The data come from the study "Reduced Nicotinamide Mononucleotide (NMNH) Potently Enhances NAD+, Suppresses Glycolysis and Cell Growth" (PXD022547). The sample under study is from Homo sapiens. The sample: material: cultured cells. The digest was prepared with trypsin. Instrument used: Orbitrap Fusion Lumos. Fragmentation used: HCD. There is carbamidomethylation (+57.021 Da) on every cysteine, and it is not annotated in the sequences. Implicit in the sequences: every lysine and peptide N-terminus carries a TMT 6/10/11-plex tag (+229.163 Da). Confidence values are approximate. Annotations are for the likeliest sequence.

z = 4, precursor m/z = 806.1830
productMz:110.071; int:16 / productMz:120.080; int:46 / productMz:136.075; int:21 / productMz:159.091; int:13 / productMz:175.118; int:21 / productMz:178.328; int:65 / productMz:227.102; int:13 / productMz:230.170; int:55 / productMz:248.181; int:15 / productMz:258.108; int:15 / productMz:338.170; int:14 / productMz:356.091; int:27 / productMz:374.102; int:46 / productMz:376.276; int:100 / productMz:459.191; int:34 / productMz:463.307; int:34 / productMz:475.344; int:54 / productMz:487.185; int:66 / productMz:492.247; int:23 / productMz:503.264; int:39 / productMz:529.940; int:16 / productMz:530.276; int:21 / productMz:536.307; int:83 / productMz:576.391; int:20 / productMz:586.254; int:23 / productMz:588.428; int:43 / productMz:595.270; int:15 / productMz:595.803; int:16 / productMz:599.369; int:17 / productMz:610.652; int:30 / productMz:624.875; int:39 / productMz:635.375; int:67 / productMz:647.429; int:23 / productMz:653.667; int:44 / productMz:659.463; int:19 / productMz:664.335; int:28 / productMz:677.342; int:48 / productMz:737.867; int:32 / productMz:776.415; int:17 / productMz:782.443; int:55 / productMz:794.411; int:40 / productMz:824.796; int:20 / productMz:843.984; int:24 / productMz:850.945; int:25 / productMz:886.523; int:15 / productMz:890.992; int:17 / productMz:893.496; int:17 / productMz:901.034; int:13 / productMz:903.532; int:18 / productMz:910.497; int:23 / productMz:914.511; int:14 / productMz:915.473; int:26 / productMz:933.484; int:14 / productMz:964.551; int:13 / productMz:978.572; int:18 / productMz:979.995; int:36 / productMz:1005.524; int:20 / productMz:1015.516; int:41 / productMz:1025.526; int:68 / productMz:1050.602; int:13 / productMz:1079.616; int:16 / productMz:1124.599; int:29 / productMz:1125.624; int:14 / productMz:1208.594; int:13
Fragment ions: imm. H (110.071); imm. F (120.080); intact tag (230.170); y1 (376.276); y2 (475.344); b10³⁺ (492.247); b6²⁺ (503.264); b11³⁺ (529.940); b11³⁺+i (530.276); y3 (588.428); b8²⁺ (595.803); b13³⁺ (610.652); b14³⁺ (653.667); y4 (659.463); b9²⁺ (664.335); b15³⁺ (677.342); b10²⁺ (737.867); b11²⁺ (794.411); b12²⁺ (850.945); b13²⁺ (915.473); y7 (978.572); b14²⁺ (979.995); b6 (1005.524); b15²⁺ (1015.516); y8 (1079.616); b19²⁺ (1208.594)
Candidate: EVREFN[+0.9840]GQHFILEEAITGDFALVK (highly likely)
Mods: deamidation on N6; Molecular formula: C142[13C]8H231N33[15N]2O43; Matched intensity: 45%; Bond coverage: 16 of 23; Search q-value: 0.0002; Protein: Succinyl-CoA:3-ketoacid coenzyme A transferase 1, mitochondrial (OXCT1, P55809); Position in protein: 188-211; Protein's organism: Homo sapiens; Precursor neutral mass: 3220.703 Da